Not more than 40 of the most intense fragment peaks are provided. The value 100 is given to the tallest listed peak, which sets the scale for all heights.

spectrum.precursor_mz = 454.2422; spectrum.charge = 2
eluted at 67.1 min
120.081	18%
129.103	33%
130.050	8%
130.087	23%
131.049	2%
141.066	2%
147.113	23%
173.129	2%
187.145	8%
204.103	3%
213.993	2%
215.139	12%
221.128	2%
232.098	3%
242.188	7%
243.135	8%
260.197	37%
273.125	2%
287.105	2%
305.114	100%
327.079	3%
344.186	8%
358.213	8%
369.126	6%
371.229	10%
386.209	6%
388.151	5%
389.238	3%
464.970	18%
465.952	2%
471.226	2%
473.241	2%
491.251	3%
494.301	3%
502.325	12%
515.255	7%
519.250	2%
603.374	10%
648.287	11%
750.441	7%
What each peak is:
147.113 → y1
260.197 → y2
389.238 → y3
502.325 → y4
603.374 → y5
750.441 → y6
305.114 → b2
519.250 → b4
648.287 → b5
129.103 → y1-H2O
130.087 → y1-NH3
242.188 → y2-H2O
371.229 → y3-H2O
287.105 → b2-H2O
388.151 → b3-H2O
130.050 → a1
491.251 → a4
187.145 → internal TL-CO
215.139 → internal TL
243.135 → internal LE
120.081 → immonium F
Peptide: [+42.0106]-DFTLELK [99%]
Share of listed intensity explained: 81%
Neutral mass: 906.470 Da
Stretches of unproven order: none

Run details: The origin of the sample is Homo sapiens. Cleavage enzyme: trypsin. The fragments were produced by HCD.